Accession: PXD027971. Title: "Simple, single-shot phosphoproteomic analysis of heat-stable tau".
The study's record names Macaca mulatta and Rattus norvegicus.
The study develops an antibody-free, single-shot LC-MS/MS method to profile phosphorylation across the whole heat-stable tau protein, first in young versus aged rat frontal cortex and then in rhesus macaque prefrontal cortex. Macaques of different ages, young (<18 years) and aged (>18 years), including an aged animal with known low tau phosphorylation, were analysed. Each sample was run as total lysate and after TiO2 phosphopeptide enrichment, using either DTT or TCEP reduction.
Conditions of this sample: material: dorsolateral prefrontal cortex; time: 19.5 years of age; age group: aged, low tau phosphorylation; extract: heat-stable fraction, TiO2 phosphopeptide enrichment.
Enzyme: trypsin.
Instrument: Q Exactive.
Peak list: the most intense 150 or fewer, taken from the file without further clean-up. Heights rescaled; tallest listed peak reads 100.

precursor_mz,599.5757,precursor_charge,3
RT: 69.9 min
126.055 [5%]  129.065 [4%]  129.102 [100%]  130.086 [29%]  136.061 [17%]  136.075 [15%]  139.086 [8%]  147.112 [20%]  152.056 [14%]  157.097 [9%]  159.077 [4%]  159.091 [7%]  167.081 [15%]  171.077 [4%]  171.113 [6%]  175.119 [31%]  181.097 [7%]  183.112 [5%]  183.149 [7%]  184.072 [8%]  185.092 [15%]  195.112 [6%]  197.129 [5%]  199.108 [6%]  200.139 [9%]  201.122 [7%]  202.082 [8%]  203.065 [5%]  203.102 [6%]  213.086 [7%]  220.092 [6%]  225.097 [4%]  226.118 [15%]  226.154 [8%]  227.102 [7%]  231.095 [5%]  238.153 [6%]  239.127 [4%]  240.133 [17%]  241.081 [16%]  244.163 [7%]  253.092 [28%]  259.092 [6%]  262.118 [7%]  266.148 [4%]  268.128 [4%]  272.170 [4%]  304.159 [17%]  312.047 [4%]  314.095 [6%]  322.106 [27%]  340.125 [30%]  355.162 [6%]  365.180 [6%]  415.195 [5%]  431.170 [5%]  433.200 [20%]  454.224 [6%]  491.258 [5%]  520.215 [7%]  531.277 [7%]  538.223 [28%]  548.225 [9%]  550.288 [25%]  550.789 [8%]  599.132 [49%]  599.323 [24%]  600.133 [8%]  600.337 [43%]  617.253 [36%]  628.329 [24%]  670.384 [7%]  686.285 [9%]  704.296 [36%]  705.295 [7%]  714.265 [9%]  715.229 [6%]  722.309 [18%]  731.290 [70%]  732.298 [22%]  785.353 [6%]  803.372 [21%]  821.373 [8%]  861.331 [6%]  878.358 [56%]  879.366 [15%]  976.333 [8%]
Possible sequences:
#1 DHSPTPSVFNS[Phospho]DEER (secure, 99%)
Mods: phosphorylation on S11
Mass error: +0.1 ppm
Explained intensity: 46%
Backbone bonds with an ion: 10 of 14
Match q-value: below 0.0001
Neutral mass: 1795.705 Da
Matched peaks: internal SP-CO at 157.097, internal SP-H2O at 167.081, internal PT-CO at 171.113, y1 at 175.119, internal PT-H2O at 181.097, internal SP at 185.092, internal PT at 199.108, a2 at 225.097, internal EE-CO at 231.095, internal EE-H2O at 241.081, b2 at 253.092, internal EE at 259.092, internal FN at 262.118, y2 at 304.159, b3 at 340.125, y3-H2O at 415.195, y3 at 433.200, b5-H2O at 520.215, b5 at 538.223, y4 at 548.225, y5-H3PO4 at 617.253, b7-H2O at 704.296, b7-H2O isotope at 705.295, y5 at 715.229, b7 at 722.309, y6-H3PO4 at 731.290, y6-H3PO4 isotope at 732.298, b8-H2O at 803.372, b8 at 821.373, y7-H3PO4 at 878.358, y7-H3PO4 isotope at 879.366, y7 at 976.333